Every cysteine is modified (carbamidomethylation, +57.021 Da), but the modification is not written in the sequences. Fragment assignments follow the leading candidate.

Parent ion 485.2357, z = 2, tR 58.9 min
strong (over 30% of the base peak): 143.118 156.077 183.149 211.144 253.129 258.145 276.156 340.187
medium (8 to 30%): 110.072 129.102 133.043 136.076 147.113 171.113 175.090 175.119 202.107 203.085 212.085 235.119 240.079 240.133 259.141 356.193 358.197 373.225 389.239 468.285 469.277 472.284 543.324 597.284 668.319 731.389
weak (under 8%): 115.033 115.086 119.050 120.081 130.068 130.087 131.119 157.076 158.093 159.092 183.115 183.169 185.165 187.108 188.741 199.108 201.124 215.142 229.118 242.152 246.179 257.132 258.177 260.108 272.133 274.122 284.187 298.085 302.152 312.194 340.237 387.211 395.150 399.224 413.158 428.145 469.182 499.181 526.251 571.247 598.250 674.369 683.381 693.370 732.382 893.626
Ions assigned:
156.077  y1
253.129  y2
413.158  y3
526.251  y4
597.284  y5
668.319  y6
171.113  b2
302.152  b3
235.119  y2-H2O
395.150  y3-H2O
143.118  a2
110.072  immonium H
133.043  immonium C(cam)
Putative IDs:
* GLMAALCPH (confidence 0.99)
Modified residues: only the fixed ones; Mass error: -0.4 ppm; Backbone bonds with an ion: 7 of 8; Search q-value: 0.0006; From protein: Monocyte differentiation antigen CD14 (CD14, P08571); Position in protein: 211-219; Species: Homo sapiens; Observed mass: 968.457 Da; Peptide ends: one end was not made by the enzyme; Stretches of unproven order: G1-L2

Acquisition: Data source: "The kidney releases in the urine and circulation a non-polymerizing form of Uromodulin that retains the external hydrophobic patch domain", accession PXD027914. The biological source of the sample is Homo sapiens. Recorded for this sample: material: urine; method: Orbitrap Exploris 480, FAIMS 3 compensation voltages, 180 min gradient. Digestion of the proteins employed trypsin. Peptide fragmentation: HCD.